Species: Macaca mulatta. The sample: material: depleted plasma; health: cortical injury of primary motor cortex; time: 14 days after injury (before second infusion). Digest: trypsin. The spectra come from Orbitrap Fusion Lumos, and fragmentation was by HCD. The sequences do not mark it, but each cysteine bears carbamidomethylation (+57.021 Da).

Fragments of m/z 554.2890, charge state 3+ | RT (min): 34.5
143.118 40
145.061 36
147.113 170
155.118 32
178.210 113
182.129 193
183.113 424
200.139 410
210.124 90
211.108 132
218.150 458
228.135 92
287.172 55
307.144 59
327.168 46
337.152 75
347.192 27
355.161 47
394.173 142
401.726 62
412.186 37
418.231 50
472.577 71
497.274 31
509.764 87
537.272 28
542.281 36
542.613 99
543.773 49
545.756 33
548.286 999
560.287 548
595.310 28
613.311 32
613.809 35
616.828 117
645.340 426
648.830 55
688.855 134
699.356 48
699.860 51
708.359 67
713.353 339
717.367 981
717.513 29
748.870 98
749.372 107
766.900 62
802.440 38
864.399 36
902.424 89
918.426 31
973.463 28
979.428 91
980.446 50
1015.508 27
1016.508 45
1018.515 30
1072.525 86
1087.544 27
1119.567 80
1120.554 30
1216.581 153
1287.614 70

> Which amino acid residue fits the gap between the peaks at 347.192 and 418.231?
With a residue mass of 71.037, alanine (A) matches the gap of 71.039.

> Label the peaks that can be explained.
145.061 -> int GS; 147.113 -> y1; 200.139 -> a2; 210.124 -> b2-H2O; 211.108 -> b2-NH3; 218.150 -> y2; 228.135 -> b2; 347.192 -> y3; 355.161 -> b4-NH3; 401.726 -> y7²⁺; 412.186 -> b5-NH3; 418.231 -> y4; 509.764 -> y9²⁺; 548.286 -> parent-H2O³⁺; 560.287 -> y10²⁺; 613.311 -> b12-H2O²⁺; 613.809 -> b12-NH3²⁺; 616.828 -> y11²⁺; 645.340 -> y12²⁺; 648.830 -> b13-H2O²⁺; 688.855 -> y13²⁺; 708.359 -> y14-H2O²⁺; 713.353 -> b14-H2O²⁺; 717.367 -> y14²⁺; 748.870 -> b15-H2O²⁺; 749.372 -> b15-NH3²⁺; 766.900 -> y15²⁺; 802.440 -> y7; 1015.508 -> b10; 1018.515 -> y9; 1119.567 -> y10

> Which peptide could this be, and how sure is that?
1. QVGSGITTDRVEAEAK: near certain, 99%

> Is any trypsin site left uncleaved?
Yes, 1; the enzyme did not cut after R10.

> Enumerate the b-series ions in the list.
b2 and b10.

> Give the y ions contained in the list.
y1, y2, y3, y4, y7, y9, y10, y11, y12, y13, y14 and y15.